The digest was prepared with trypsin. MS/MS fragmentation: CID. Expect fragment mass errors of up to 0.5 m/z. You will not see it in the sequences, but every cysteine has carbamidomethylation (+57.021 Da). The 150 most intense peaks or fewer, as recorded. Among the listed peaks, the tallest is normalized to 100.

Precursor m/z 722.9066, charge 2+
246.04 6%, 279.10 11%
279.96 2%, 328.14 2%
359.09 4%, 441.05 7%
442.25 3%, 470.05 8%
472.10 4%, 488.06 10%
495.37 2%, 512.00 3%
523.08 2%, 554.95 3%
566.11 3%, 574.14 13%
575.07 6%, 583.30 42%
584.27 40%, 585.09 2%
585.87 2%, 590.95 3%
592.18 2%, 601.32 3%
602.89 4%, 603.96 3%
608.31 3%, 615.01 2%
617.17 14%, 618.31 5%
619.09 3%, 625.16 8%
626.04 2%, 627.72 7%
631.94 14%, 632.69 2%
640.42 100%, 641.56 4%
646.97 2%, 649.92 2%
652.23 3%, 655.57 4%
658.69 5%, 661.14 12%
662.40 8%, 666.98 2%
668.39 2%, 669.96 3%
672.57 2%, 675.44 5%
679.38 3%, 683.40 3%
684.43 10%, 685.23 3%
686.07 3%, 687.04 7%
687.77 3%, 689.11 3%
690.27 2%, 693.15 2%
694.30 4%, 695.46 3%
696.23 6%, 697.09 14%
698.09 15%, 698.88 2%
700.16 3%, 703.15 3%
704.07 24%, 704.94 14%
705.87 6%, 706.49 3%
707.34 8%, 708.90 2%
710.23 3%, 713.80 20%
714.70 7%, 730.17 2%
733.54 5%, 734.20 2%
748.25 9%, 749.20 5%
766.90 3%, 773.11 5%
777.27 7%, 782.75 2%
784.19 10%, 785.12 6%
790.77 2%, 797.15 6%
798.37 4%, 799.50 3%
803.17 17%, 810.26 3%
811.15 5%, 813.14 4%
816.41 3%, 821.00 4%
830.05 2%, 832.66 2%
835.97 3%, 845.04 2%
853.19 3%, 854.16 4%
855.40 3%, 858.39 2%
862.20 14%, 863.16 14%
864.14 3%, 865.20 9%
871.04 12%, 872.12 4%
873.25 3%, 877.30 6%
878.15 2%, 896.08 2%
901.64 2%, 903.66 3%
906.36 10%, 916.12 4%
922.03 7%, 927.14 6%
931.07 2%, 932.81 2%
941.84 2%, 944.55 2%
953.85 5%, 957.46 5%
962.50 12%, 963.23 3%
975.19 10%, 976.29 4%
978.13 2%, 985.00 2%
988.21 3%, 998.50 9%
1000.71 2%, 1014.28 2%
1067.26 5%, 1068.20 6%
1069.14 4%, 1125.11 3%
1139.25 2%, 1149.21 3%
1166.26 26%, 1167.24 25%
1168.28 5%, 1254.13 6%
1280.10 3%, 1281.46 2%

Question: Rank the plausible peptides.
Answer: LENIINSSPVVLF
How sure: 99%

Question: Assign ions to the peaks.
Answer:
- y2, 279.10
- b4, 470.05
- b5-NH3, 566.11
- y5, 574.14
- y5 M+1, 575.07
- b5, 583.30
- y6, 661.14
- b6, 697.09
- parent-H2O^2+, 713.80
- y7-H2O, 730.17
- y7, 748.25
- y7 M+1, 749.20
- b7, 784.19
- b7 M+1, 785.12
- b8-H2O, 853.19
- b8-NH3, 854.16
- y8, 862.20
- b8, 871.04
- b8 M+1, 872.12
- y9, 975.19
- y9 M+1, 976.29
- b10, 1067.26
- b11, 1166.26

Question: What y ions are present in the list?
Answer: y2, y5, y6, y7, y8 and y9.

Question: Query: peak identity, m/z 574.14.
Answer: The peak at m/z 574.14 comes from y5, that is, the last 5 residues (PVVLF), charge 1+.